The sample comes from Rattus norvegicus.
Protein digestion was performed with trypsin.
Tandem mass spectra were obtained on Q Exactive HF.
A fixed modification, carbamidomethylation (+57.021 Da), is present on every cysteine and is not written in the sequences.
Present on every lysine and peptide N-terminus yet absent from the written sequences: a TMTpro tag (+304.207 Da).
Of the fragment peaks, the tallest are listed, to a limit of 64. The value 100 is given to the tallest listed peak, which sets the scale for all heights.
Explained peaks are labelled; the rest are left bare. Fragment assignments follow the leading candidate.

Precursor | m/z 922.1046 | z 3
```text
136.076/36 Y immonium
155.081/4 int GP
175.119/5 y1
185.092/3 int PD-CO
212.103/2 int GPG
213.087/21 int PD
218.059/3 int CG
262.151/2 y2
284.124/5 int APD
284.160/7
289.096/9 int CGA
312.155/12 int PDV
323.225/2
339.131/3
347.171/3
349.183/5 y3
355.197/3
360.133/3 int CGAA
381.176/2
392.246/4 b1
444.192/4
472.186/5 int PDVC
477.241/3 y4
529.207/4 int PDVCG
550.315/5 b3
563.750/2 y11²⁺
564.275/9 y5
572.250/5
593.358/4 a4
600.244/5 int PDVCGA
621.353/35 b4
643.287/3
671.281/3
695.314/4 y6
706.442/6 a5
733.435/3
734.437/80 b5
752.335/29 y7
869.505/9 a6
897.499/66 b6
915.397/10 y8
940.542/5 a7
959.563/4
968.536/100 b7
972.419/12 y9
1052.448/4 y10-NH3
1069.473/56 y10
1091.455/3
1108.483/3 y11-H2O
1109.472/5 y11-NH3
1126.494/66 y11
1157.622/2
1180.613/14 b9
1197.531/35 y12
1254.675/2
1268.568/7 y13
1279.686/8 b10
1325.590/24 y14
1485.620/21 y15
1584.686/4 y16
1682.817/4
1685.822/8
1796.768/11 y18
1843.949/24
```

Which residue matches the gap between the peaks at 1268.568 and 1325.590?
Observed difference: 57.022. Matching residue: glycine (G). Residue mass: 57.021.

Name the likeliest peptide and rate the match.
1. STGALYAPDVCGAAGPGYGMSQSSR, probability 99%

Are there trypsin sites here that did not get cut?
No site was missed.

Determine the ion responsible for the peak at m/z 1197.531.
The ion y12 accounts for m/z 1197.531: the last 12 residues (AGPGYGMSQSSR), charge 1+.